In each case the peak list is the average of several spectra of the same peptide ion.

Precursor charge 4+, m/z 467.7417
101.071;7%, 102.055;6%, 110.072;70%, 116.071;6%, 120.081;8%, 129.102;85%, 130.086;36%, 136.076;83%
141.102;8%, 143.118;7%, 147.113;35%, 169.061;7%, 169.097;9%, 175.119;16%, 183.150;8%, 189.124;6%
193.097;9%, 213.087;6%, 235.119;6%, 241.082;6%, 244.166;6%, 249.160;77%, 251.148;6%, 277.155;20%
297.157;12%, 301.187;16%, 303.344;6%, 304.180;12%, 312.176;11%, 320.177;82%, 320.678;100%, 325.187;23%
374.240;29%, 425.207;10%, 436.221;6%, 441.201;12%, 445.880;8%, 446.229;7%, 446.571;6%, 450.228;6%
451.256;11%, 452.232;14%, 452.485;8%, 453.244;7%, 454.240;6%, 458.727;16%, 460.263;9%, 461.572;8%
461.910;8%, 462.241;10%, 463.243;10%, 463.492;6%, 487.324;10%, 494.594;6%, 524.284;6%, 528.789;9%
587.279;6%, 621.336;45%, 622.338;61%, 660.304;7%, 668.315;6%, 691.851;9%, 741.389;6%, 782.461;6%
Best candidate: [Acetyl]-TDKVYYHHTGHIGGIK 0.80; else TDK[Acetyl]VYYHHTGHIGGIK 0.15
Protein match: Large ribosomal subunit protein uL13 (rplM, P0AA10) | Location: 70-85 | Protein's organism: Escherichia coli
Interpreted peaks (best match): 110.072: H immonium | 116.071: a1 | 129.102: y1-H2O | 130.086: y1-NH3 | 136.076: Y immonium | 147.113: y1 | 235.119: b4-NH3 2+ | 241.082: b2-H2O | 244.166: y5 2+ | 304.180: y6-NH3 2+ | 374.240: y4 | 451.256: y9-H2O 2+ | 460.263: y9 2+ | 461.572: y12 3+ | 461.910: y12 3+ M+1 | 462.241: y12 3+ M+2 | 463.243: prec-H2O 4+ | 463.492: prec-H2O 4+ M+1 | 487.324: y5 | 494.594: y13 3+ | 528.789: y10 2+ | 691.851: y12 2+ | 741.389: y13 2+ | 782.461: y8

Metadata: Species: Escherichia coli. Fragmentation was carried out by HCD.